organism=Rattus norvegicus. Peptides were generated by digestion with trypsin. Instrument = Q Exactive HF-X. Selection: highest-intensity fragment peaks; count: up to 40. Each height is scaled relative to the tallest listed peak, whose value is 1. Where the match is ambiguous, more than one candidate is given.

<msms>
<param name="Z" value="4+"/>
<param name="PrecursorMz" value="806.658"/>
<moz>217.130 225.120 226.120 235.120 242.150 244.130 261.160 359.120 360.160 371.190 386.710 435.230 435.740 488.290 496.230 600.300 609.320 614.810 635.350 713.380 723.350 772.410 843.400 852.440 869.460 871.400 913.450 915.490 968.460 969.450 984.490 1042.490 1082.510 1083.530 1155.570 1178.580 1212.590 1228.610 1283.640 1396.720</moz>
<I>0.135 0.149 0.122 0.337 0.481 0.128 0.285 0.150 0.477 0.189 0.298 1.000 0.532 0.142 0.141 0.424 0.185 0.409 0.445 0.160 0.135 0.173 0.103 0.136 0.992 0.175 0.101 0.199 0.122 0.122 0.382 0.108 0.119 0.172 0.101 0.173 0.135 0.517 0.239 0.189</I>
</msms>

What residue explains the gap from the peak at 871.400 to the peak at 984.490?
Difference 113.090, in line with leucine or isoleucine (L/I) (residue mass 113.084).

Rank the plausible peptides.
IQEEAYHLVEAIKDEGGLPFDPHFNINK
Probability correct: 0.99
Also possible: none in contention

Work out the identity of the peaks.
b(2)-NH3 at 225.120; PH internal at 235.120; b(2) at 242.150; y(2)-NH3 at 244.130; y(2) at 261.160; DEGG internal at 359.120; b(3) at 371.190; y(6) 2+ at 386.710; y(7) 2+ at 435.230; y(4) at 488.290; PHFN internal at 496.230; y(10) 2+ at 614.810; y(5) at 635.350; y(6) at 772.410; a(7) at 843.400; y(7)-NH3 at 852.440; y(7) at 869.460; b(7) at 871.400; b(16) 2+ at 913.450; b(8) at 984.490; b(9) at 1083.530; b(10) at 1212.590; y(10) at 1228.610; b(11) at 1283.640; b(12) at 1396.720